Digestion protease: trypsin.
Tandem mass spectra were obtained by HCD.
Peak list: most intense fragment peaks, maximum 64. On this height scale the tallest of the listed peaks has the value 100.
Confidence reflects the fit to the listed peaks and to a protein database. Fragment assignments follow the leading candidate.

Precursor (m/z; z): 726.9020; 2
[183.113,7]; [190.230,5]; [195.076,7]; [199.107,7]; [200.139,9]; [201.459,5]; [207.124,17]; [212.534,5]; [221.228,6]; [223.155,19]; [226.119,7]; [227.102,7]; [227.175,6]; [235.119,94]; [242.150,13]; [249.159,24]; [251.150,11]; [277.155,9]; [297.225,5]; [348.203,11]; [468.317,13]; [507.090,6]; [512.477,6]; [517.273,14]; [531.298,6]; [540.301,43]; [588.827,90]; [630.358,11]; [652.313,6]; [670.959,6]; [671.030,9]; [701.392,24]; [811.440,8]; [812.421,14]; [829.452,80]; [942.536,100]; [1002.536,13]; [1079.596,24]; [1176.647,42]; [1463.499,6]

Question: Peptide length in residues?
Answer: The peptide has 12 residues.

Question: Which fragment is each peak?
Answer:
* 517.273 = y4
* 630.358 = y5 +I
* 701.392 = y6 +A
* 829.452 = y7 +Q
* 942.536 = y8 +I
* 1079.596 = y9 +H
* 540.301 = y9(2+)
* 1176.647 = y10 +P
* 588.827 = y10(2+)
* 277.155 = b2 +LY
* 811.440 = y7-H2O
* 812.421 = y7-NH3
* 531.298 = y9-H2O(2+)
* 249.159 = a2
* 207.124 = int PH-CO
* 223.155 = int HI-CO
* 227.175 = int IL
* 235.119 = int PH
* 242.150 = int IQ
* 251.150 = int HI
* 348.203 = int PHI

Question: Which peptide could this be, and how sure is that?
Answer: LYPHIQAILNDR 99%